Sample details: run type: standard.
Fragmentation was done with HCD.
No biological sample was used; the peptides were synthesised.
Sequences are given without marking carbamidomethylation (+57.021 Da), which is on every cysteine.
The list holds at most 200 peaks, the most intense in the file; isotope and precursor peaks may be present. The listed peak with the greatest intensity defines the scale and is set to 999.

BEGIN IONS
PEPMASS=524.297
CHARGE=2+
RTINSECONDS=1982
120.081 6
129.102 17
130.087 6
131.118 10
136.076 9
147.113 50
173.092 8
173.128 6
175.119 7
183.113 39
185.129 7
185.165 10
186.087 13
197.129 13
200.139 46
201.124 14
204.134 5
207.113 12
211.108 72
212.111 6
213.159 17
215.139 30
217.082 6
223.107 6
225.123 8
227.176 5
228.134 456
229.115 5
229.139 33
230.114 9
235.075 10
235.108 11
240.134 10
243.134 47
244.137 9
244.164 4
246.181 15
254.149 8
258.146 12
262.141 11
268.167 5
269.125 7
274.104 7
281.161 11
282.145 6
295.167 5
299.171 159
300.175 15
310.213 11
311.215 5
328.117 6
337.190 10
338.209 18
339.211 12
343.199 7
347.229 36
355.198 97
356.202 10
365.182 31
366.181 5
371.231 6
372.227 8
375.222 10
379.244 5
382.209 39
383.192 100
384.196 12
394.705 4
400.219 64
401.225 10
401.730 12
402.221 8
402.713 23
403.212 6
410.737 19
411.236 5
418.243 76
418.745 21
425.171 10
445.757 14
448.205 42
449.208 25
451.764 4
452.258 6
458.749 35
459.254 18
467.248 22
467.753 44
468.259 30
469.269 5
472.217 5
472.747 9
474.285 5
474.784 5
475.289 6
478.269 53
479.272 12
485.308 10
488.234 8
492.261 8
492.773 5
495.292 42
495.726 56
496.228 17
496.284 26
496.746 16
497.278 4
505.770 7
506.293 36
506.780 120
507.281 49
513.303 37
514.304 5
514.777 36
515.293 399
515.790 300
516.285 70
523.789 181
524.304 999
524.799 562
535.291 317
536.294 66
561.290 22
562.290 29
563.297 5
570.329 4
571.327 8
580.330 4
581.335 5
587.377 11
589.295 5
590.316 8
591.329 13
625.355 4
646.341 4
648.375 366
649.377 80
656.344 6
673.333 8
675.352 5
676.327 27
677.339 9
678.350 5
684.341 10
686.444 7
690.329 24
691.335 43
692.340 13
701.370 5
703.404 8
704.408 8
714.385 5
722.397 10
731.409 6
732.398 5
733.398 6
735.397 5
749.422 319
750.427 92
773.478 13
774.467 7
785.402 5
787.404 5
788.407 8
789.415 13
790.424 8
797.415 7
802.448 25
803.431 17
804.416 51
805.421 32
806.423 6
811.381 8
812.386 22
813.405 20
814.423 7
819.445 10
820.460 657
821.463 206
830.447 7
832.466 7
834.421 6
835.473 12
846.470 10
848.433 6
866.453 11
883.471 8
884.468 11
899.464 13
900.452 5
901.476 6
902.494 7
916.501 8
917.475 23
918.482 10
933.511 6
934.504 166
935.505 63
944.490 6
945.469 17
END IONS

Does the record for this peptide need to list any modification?
No, none to report.

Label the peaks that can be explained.
y1-H2O	129.102
y1-NH3	130.087
y1	147.113
internal AT	173.092
internal TV-CO	173.128
internal TV-H2O	183.113
internal NA	186.087
internal TL-H2O	197.129
a2	200.139
internal TV	201.124
b2-NH3	211.108
b2-NH3 13C	212.111
internal TL	215.139
b2	228.134
b2 13C	229.139
y2	246.181
b3-H2O	281.161
b3-NH3	282.145
b3	299.171
b3 13C	300.175
internal ATLG	343.199
y3	347.229
a4	372.227
b4-H2O	382.209
b4-NH3	383.192
b4-NH3 13C	384.196
b4	400.219
b4 13C	401.225
y8-H2O(2+)	401.730
y8-NH3(2+)	402.221
y8(2+)	410.737
y8(2+) 13C	411.236
y9-H2O(2+)	458.749
y9-H2O(2+) 13C	459.254
y9(2+)	467.753
y9(2+) 13C	468.259
y4	478.269
y4 13C	479.272
a5	485.308
b5-H2O	495.292
b5	513.303
b5 13C	514.304
precursor-H2O(2+)	515.293
precursor-H2O(2+) 13C	515.790
y5	535.291
y5 13C	536.294
b6	570.329
y6	648.375
y6 13C	649.377
b7-NH3	684.341
b7	701.370
y7-H2O	731.409
y7-NH3	732.398
y7	749.422
y7 13C	750.427
y8-H2O	802.448
y8-NH3	803.431
y8	820.460
y8 13C	821.463
b9-H2O	883.471
b9	901.476
y9-NH3	917.475
y9-NH3 13C	918.482
y9	934.504
y9 13C	935.505

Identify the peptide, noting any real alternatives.
1) LNATLGMTVK	almost certain, 99%

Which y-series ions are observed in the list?
y1, y2, y3, y4, y5, y6, y7, y8 and y9.

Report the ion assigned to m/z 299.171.
m/z 299.171 is b3: the first 3 residues (LNA), charge 1+.

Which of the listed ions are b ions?
b2, b3, b4, b5, b6, b7 and b9.